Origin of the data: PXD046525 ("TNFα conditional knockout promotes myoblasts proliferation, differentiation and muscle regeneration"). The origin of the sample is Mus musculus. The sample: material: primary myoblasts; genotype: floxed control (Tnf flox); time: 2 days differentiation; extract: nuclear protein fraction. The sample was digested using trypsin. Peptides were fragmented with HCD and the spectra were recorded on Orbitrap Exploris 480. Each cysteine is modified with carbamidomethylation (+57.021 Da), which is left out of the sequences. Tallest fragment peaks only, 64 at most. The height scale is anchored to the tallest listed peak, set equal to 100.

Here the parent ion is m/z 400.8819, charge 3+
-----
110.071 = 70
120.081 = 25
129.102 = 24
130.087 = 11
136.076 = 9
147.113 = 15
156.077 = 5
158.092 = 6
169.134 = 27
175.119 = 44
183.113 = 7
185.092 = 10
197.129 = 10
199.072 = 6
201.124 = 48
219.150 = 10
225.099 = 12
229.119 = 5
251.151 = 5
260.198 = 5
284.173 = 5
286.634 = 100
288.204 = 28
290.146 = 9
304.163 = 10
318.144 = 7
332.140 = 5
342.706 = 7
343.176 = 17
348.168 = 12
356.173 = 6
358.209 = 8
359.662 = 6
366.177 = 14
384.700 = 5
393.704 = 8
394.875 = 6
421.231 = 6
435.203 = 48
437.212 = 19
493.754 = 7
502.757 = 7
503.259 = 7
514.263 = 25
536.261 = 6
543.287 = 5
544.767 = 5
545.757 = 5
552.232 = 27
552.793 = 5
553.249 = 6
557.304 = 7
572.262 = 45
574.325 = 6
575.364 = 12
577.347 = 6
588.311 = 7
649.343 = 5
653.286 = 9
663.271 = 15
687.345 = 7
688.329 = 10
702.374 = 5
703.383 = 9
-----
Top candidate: PVFAHLDHHK
Probability correct: 95%
Modified residues: none | Elemental formula: C56H81N17O13 | Explained intensity: 31% | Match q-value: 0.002 | Protein: Protein EFR3 homolog A (Efr3a, Q8BG67) | Protein positions: 256-265 | Order taken from the database: P1-V2, F3-A4
Identified fragments: 110.071 imm(H), 169.134 a2, 120.081 imm(F), 129.102 y1-H2O, 437.212 internal AHLD, 147.113 y1, 366.177 internal HLD, 130.087 y1-NH3, 197.129 b2, 393.704 y6^2, 503.259 y8^2 M+1, 502.757 y8^2, 493.754 y8-H2O^2, 394.875 precursor-H2O^3, 536.261 y4, 421.231 y3, 356.173 internal FAH, 284.173 y2, 649.343 y5, 384.700 y6-H2O^2, 543.287 y9-H2O^2